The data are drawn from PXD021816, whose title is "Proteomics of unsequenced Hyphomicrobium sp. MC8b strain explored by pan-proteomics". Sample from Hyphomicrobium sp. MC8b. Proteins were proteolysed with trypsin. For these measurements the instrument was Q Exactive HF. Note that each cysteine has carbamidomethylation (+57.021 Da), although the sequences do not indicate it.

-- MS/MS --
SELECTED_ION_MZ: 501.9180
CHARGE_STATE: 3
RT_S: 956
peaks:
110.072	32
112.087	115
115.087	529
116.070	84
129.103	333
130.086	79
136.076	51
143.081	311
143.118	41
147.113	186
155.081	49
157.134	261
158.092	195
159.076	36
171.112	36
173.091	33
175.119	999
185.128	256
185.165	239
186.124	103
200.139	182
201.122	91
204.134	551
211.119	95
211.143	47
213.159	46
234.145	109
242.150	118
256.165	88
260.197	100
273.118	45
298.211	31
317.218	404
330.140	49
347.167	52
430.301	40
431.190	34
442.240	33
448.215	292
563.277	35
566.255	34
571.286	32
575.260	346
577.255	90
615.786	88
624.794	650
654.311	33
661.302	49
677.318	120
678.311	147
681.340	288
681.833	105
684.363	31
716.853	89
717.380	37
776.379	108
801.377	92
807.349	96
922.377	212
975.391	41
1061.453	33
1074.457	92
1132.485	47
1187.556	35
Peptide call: AAIVARDETETGDR (prob. 0.99)
Modifications: none | Calculated mass: 1502.7325 Da | Mass error: -0.2 ppm | Matched intensity: 62% | Backbone bonds with an ion: 11 of 13 | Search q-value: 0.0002 | Precursor neutral mass: 1502.732 Da | Order taken from the database: A5-R6, G12-D13
Fragment matches: 112.087 = imm(R-17); 115.087 = a2; 143.081 = b2; 143.118 = int(VA-28); 157.134 = int(AI-28); 158.092 = y1-17; 159.076 = int(TG); 171.112 = int(VA); 175.119 = y1; 185.128 = int(AI); 185.165 = int(IV-28); 213.159 = int(IV); 256.165 = b3; 273.118 = y2-17; 330.140 = y3-17; 347.167 = y3; 431.190 = y4-17; 442.240 = int(VARD); 448.215 = y4; 566.255 = y10-18^2+; 575.260 = y10^2+; 577.255 = y5; 615.786 = y11-18^2+; 624.794 = y11^2+; 678.311 = y6; 681.340 = y12^2+; 716.853 = y13^2+; 807.349 = y7; 922.377 = y8; 1061.453 = y9-17; 1132.485 = y10-17